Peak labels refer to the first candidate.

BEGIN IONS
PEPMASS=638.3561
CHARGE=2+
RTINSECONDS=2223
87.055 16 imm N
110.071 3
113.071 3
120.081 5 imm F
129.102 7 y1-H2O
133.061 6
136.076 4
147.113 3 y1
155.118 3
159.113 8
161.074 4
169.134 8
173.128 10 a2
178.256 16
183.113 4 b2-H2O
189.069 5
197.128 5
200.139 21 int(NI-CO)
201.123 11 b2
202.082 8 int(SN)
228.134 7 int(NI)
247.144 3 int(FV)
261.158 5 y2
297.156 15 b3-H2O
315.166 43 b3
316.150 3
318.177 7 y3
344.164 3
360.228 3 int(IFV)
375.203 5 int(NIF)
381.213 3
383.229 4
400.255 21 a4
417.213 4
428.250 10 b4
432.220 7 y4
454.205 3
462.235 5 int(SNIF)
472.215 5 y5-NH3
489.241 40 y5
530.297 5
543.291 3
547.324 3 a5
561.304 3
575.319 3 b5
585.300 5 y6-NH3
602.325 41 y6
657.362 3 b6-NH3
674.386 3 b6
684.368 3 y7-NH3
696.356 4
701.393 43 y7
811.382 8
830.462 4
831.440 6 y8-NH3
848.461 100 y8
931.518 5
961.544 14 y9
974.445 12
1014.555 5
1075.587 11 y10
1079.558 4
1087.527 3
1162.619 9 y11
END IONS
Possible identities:
  LSNIFVIGNGNK (confidence 0.50)
  ISNIFVIGNGNK (confidence 0.50)
Mass alone cannot separate the I and L versions.
Measured neutral mass: 1274.698 Da

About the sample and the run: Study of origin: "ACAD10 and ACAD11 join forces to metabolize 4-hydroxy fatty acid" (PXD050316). Organism of origin: Homo sapiens. Recorded for this sample: material: cell lysate affinity pull-down; extract: anti-HA pull-down. enzyme=trypsin. Data were collected with HCD fragmentation on Orbitrap Fusion Lumos.